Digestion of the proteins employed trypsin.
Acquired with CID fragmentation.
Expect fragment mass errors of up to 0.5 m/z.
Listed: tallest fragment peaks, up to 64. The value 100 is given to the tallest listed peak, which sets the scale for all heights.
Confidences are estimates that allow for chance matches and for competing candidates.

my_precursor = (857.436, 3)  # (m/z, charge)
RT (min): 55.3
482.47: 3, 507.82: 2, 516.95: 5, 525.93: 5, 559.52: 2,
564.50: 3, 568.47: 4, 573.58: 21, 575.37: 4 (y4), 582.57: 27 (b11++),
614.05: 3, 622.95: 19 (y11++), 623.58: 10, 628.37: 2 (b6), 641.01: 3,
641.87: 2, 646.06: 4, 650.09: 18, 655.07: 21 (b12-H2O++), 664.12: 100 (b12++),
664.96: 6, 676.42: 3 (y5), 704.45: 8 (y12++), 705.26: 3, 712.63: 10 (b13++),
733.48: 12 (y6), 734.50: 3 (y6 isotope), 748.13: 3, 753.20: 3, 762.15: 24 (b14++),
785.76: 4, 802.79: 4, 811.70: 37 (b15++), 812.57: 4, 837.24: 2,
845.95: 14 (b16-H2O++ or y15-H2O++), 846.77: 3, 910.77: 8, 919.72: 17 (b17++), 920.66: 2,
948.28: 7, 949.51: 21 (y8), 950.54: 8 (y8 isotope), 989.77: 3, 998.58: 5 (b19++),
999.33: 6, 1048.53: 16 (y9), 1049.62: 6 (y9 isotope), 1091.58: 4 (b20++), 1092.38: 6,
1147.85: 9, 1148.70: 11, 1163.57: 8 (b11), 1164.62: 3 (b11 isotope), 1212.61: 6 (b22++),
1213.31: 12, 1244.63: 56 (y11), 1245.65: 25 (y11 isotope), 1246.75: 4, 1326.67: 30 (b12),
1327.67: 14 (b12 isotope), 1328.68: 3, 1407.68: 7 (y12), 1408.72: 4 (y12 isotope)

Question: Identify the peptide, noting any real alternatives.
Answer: SETGPRPHTSLYPVVSEGTWLEK
Reliability: confident, 99%
Also possible: none in contention